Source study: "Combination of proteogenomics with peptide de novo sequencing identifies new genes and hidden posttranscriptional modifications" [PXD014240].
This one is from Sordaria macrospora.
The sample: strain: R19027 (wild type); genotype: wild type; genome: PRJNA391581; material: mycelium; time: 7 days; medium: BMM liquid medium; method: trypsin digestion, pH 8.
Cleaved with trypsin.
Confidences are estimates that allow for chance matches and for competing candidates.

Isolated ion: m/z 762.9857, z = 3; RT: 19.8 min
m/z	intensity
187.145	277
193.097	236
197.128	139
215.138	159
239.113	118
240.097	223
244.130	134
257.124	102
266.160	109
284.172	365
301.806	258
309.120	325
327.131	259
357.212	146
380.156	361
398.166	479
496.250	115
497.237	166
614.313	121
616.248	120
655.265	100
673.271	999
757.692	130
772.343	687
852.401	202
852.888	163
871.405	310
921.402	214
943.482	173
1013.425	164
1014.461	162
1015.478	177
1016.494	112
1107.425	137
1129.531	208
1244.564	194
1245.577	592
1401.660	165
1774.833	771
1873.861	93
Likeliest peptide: LTEC(cam)DEKDDYM(ox)VVGGC(cam)DHK (good)
Chemical formula: C92H143N25O37S3
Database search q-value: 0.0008
Organism: Sordaria macrospora
Precursor neutral mass: 2285.935 Da
Assignments:
mz,ion
187.145,a2+
197.128,b2-H2O+
215.138,b2+
266.160,y2-H2O+
284.172,y2+
616.248,y5+
655.265,y6-H2O+
673.271,y6+
772.343,y7+
871.405,y8+